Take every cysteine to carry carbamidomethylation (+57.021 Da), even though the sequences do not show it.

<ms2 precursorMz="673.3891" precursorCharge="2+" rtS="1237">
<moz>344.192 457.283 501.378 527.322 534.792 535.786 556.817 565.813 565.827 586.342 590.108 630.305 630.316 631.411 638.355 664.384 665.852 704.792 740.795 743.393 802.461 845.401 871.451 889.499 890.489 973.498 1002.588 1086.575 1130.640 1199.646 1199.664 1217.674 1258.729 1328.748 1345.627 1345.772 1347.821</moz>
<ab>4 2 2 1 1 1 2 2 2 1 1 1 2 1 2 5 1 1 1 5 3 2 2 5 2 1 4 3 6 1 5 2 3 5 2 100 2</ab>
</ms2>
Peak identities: 501.378: y4, 802.461: y7, 889.499: y8, 1002.588: y9, 1130.640: y10, 565.827: y10^2, 1258.729: y11, 344.192: b3, 457.283: b4, 845.401: b8, 973.498: b9, 1086.575: b10, 1199.664: b11, 556.817: y10-18^2, 534.792: b10-18^2, 664.384: precursor-18^2, 1345.772: precursor
Match: SKQLSEGDKILK - 99%
Molecular formula: C58H104N16O20; Explained intensity: 81%; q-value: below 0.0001; Observed mass: 1344.764 Da; Order taken from the database: E6-D8

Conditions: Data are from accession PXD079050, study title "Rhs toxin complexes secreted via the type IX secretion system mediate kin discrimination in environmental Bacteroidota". In terms of species, the sample is from Chryseobacterium nematophagum. Conditions of this sample: material: culture supernatant (secreted proteins); genotype: wild type; time: overnight culture; extract: TCA precipitation. The proteins underwent trypsin digestion. Acquisition was done on timsTOF HT.